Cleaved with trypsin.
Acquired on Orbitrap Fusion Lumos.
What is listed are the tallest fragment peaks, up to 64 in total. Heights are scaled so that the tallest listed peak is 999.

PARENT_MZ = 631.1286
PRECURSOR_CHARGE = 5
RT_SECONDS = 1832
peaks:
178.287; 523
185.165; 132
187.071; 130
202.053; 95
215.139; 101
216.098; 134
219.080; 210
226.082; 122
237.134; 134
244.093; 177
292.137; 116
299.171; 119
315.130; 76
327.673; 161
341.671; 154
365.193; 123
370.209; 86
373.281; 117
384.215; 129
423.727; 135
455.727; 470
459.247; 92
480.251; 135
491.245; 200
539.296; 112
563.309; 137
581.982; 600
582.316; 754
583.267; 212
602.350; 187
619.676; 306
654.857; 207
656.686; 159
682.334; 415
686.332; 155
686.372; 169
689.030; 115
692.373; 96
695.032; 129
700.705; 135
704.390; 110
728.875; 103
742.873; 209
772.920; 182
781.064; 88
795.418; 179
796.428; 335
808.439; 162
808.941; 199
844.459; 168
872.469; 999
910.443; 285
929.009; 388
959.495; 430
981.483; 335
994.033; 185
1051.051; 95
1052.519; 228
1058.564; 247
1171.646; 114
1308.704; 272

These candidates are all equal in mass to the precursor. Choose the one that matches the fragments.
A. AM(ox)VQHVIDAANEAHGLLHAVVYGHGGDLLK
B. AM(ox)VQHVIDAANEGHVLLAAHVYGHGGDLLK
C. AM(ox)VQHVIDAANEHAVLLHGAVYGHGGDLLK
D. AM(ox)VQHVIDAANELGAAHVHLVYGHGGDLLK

Best fit: D

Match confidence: 0.99
Annotated peaks: 187.071: int(DA), 216.098: int(NE-CO), 219.080: b2, 226.082: int(NE-H2O), 237.134: int(HV), 244.093: int(NE), 292.137: b5++, 315.130: int(ANE), 341.671: b6++, 365.193: int(VQH), 370.209: y7++, 373.281: y3, 455.727: b8++, 480.251: y9++, 491.245: b9++, 539.296: y15+++, 581.982: y17+++, 582.316: y17+++ 13C, 583.267: b5, 602.350: y6, 619.676: y18+++, 654.857: y12++, 682.334: b6, 700.705: y20+++, 704.390: y13++, 772.920: y14++, 795.418: b7, 796.428: y8, 808.439: y15++, 808.941: y15++ 13C, 872.469: y17++, 910.443: b8, 929.009: y18++, 959.495: y9, 981.483: b9, 1052.519: b10, 1058.564: y10, 1171.646: y11, 1308.704: y12